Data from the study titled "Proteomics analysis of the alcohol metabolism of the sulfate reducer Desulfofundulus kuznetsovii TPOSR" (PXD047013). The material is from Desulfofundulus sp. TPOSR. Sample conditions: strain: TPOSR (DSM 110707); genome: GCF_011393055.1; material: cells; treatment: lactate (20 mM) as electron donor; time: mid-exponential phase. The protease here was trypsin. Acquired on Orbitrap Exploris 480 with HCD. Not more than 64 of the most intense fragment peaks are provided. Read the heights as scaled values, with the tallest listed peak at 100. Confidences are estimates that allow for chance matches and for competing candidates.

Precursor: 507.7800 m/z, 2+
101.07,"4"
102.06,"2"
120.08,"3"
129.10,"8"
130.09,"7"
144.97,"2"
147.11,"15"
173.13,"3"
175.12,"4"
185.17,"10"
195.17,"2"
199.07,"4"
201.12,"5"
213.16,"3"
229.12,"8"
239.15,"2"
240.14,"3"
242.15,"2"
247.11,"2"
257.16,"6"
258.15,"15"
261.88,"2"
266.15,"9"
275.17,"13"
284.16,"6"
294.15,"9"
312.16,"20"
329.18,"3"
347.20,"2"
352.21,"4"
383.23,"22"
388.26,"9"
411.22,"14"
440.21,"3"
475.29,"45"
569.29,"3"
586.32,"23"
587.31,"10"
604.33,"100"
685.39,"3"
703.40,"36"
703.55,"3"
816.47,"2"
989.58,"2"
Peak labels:
m/z 147.11: y1 +K
m/z 275.17: y2 +Q
m/z 388.26: y3 +L
m/z 475.29: y4 +S
m/z 604.33: y5 +E
m/z 703.40: y6 +V
m/z 352.21: y6(2+)
m/z 199.07: b2 +(pyro)-QS
m/z 312.16: b3 +L
m/z 411.22: b4 +V
m/z 129.10: y1-18
m/z 130.09: y1-17
m/z 257.16: y2-18
m/z 258.15: y2-17
m/z 586.32: y5-18
m/z 685.39: y6-18
m/z 294.15: b3-18
m/z 284.16: a3
m/z 383.23: a4
m/z 173.13: internal SL-28
m/z 185.17: internal LV-28
m/z 201.12: internal SL
m/z 213.16: internal LV
m/z 229.12: internal VE
m/z 242.15: internal LQ
m/z 329.18: internal SLQ
m/z 101.07: imm Q
m/z 102.06: imm E
Sequence: (pyro)-QSLVESLQK
How sure: 0.99
Mods: cyclisation to pyroglutamate on the N-terminus | Formula: C44H75N11O16 | Calculated monoisotopic mass: 1013.5393 Da | Matched intensity: 89% | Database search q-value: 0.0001 | Protein match: Formate dehydrogenase subunit beta (SAMN02745219_00997, A0A1M6DTW8) | Protein positions: 218-226 | Neutral mass: 1013.545 Da | Residues the ladder does not order: Q1-S2